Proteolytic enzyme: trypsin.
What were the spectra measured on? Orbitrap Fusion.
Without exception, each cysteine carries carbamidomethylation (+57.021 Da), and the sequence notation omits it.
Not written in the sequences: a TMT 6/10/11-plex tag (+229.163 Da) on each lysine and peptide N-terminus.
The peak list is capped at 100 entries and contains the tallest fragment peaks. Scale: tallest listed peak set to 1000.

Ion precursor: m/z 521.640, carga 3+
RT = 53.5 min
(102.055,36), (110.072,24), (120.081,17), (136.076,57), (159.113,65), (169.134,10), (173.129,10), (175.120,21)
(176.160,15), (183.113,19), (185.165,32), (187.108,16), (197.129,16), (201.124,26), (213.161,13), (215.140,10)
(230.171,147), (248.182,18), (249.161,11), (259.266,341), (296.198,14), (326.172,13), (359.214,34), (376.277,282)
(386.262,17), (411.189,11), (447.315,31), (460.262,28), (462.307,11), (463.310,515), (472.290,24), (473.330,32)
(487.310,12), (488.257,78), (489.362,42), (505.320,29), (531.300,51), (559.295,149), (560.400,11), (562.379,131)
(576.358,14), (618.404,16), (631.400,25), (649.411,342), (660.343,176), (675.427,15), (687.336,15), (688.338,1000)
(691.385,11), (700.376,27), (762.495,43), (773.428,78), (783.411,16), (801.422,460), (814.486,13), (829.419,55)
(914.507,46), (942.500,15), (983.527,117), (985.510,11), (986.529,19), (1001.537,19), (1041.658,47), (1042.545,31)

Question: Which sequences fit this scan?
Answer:
1. EEAEIISVSK 99%

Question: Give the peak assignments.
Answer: 102.055 -> E immonium; 159.113 -> int. SV-CO; 173.129 -> int. IS-CO; 183.113 -> int. IS-H2O; 187.108 -> int. SV; 201.124 -> int. IS; 230.171 -> intact tag; 359.214 -> b1; 376.277 -> y1; 460.262 -> a2; 463.310 -> y2; 488.257 -> b2; 531.300 -> a3; 559.295 -> b3; 562.379 -> y3; 631.400 -> y4-H2O; 649.411 -> y4; 660.343 -> a4; 688.338 -> b4; 762.495 -> y5; 773.428 -> a5; 783.411 -> b5-H2O; 801.422 -> b5; 914.507 -> b6; 983.527 -> b7-H2O; 1001.537 -> b7

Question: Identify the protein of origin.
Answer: Septum site-determining protein MinC (minC, Q01463), residues 101 to 110.

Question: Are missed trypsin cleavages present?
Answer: No missed cleavages.